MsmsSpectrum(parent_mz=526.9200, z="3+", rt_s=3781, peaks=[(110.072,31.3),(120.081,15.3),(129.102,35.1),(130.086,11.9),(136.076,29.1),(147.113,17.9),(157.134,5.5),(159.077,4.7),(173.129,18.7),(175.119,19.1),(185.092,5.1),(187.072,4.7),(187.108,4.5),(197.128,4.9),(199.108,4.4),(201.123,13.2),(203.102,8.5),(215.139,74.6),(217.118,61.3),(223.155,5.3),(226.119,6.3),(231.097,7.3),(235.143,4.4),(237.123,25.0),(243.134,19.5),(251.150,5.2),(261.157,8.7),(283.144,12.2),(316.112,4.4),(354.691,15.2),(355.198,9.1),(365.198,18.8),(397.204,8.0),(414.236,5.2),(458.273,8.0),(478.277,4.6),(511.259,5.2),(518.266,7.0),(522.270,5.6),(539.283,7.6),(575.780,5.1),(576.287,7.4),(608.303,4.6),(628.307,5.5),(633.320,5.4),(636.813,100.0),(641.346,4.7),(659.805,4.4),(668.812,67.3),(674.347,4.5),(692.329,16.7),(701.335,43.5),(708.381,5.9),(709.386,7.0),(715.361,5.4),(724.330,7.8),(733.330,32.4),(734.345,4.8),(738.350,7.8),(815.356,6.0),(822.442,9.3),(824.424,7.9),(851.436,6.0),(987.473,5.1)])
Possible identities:
* LEGEEIDRDSIM(+15.99)R (confidence 99%)
Calculated monoisotopic mass: 1577.7355 Da; Precursor error: +1.7 ppm; Share of listed intensity explained: 43%; Cleavages seen: 7 of 12; Precursor neutral mass: 1577.738 Da; Order not shown by the fragments: G3-E4, I6-D7, R8-D9, S10-M12
Fragment assignments: 175.119 y1; 215.139 a2; 243.134 b2; 316.112 internal EGE; 397.204 y6^2; 458.273 y4-CH4SO; 511.259 y8^2; 522.270 y4; 575.780 y9^2; 636.813 y11-CH4SO^2; 659.805 y11-H2O^2; 668.812 y11^2; 701.335 y12-CH4SO^2; 724.330 y12-H2O^2; 733.330 y12^2

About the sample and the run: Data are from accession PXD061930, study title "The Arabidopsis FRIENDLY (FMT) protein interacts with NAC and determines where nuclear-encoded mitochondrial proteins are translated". Species sampled: Arabidopsis thaliana. The sample: material: seedlings; time: 8 days growth, 6 h biotin labelling; medium: liquid medium; extract: streptavidin-purified biotinylated proteins, on-bead trypsin digest. Enzyme used for proteolysis: trypsin. The instrument was Q Exactive Plus.